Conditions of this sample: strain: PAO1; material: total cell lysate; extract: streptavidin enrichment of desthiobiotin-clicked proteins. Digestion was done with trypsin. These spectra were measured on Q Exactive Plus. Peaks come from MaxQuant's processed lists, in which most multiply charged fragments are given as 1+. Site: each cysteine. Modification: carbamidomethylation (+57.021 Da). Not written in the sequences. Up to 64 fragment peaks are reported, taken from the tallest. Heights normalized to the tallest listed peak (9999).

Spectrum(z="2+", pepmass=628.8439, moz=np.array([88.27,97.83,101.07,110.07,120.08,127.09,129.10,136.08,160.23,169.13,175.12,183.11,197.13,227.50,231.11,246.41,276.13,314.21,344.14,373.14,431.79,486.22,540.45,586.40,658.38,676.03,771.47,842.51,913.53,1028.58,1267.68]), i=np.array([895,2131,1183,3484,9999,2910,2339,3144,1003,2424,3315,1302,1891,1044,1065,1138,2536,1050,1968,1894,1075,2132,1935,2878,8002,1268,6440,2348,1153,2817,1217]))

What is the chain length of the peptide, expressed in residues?
The peptide has 12 residues.

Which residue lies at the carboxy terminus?
Arginine, i.e. R.

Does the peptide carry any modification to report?
The answer is no.

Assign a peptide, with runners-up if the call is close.
  LDDAALGALLER: confident, 99%

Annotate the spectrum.
y1 at 175.12 | b3 at 344.14 | int(DDAA) at 373.14 | b5 at 486.22 | y6 at 658.38 | y7 at 771.47 | y8 at 842.51 | y9 at 913.53 | y10 at 1028.58

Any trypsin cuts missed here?
Count: 0.

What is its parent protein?
YcaO domain-containing protein (ALP65_02249, A0A3M5DXW3), residues 574 to 585 (shared; other genes: 8).